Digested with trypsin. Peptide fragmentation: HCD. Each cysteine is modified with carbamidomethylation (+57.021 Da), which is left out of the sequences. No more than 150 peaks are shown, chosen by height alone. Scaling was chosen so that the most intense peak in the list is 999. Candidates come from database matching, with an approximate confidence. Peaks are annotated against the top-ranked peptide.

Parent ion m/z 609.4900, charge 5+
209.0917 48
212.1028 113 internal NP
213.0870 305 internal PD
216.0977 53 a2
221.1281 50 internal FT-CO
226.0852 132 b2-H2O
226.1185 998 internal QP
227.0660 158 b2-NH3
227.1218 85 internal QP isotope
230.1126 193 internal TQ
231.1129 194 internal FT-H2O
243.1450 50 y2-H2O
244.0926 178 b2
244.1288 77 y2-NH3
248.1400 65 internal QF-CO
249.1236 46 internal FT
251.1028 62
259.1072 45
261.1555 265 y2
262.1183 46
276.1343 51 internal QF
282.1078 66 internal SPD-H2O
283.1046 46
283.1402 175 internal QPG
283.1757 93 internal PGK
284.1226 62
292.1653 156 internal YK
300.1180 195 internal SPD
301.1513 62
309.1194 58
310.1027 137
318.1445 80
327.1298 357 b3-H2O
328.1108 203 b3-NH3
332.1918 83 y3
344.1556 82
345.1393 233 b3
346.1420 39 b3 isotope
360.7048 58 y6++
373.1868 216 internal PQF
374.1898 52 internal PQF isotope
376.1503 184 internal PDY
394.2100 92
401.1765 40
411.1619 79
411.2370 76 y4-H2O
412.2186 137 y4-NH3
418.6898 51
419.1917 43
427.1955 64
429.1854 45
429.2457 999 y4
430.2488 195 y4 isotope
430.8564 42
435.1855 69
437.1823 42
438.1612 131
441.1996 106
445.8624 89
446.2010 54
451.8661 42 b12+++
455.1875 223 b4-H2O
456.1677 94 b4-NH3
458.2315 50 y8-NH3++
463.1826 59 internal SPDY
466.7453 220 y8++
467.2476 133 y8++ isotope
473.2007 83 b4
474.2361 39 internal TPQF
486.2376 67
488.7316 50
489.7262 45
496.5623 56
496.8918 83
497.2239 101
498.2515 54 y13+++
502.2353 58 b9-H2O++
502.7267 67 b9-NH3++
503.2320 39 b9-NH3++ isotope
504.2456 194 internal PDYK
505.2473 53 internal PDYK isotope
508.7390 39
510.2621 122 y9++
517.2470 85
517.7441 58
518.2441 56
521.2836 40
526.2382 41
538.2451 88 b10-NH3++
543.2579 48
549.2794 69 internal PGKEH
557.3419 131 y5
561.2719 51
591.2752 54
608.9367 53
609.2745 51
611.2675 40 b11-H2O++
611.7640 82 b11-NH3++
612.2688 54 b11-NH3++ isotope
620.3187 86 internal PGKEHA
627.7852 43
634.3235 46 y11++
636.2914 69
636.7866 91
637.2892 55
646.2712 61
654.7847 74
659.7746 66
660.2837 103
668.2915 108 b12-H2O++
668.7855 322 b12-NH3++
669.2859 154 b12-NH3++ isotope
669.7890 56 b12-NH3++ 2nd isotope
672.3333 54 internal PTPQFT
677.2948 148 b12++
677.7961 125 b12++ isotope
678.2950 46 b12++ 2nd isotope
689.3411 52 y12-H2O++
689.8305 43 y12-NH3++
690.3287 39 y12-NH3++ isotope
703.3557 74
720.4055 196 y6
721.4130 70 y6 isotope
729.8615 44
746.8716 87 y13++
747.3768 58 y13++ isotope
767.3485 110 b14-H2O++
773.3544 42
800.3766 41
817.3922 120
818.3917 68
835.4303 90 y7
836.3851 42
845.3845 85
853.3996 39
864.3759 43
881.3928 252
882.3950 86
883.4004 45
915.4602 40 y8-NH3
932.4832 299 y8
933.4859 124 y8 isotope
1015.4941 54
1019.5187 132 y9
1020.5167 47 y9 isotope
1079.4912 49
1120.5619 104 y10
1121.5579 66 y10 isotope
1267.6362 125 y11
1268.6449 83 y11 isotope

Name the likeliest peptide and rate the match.
QDTQPGKEHAM[+15.9949]NPTPQFTSPDYKPANK (confidence 95%)

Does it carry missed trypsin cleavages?
Uncut after K7; total 1.

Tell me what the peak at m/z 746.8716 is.
You are looking at y13++ at m/z 746.8716, which corresponds to the last 13 residues (PQFTSPDYKPANK), charge 2+.

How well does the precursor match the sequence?
The deviation from the calculated m/z of 609.4901 is -0.2 ppm.